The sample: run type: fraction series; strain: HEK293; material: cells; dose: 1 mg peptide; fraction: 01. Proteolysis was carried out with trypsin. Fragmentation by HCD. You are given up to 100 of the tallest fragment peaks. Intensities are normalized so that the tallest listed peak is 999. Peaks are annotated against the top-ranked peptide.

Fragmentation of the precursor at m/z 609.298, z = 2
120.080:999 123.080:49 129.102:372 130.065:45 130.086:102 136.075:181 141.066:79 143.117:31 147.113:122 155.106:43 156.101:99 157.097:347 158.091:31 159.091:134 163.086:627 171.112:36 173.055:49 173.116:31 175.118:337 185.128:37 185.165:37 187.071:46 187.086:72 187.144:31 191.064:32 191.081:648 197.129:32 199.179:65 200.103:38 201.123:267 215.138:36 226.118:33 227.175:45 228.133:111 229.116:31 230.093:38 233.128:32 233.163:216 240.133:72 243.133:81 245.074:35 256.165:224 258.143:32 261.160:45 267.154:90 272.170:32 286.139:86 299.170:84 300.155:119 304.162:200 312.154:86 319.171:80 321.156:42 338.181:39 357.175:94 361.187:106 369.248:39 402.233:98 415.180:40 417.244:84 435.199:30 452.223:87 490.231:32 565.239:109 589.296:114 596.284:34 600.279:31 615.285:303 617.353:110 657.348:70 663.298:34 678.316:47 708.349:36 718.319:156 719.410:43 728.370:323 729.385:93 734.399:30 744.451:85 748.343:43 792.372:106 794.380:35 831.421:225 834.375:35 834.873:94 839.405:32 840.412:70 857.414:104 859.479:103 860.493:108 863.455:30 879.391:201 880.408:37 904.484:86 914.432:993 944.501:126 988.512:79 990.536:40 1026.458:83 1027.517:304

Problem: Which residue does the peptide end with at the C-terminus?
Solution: R, arginine.

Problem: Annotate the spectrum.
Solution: [(175.12, "y1 +R"), (338.18, "y2 +Y"), (452.22, "y3 +N"), (615.29, "y4 +Y"), (728.37, "y5 +L"), (857.41, "y6 +E"), (914.43, "y7 +G"), (1027.52, "y8 +L"), (191.08, "b1 +(+43.01)-F"), (304.16, "b2 +L"), (361.19, "b3 +G"), (490.23, "b4 +E"), (880.41, "b7 +LYN"), (158.09, "y1-NH3"), (321.16, "y2-NH3"), (435.20, "y3-NH3"), (839.41, "y6-H2O"), (1026.46, "b8-NH3"), (163.09, "a1"), (143.12, "internal LG-CO"), (171.11, "internal LG"), (187.07, "internal GE"), (215.14, "internal EL-CO"), (243.13, "internal EL"), (300.16, "internal LGE"), (120.08, "immonium F"), (136.08, "immonium Y")]

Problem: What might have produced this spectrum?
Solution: (+43.01)-FLGELYNYR (very strong)

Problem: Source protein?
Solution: Regulator of nonsense transcripts 2 (UPF2, Q9HAU5), residues 874 to 882.

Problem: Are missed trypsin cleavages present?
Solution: Count: 0.

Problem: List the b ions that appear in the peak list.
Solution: b1, b2, b3, b4 and b7.

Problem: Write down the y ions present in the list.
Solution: y1, y2, y3, y4, y5, y6, y7 and y8.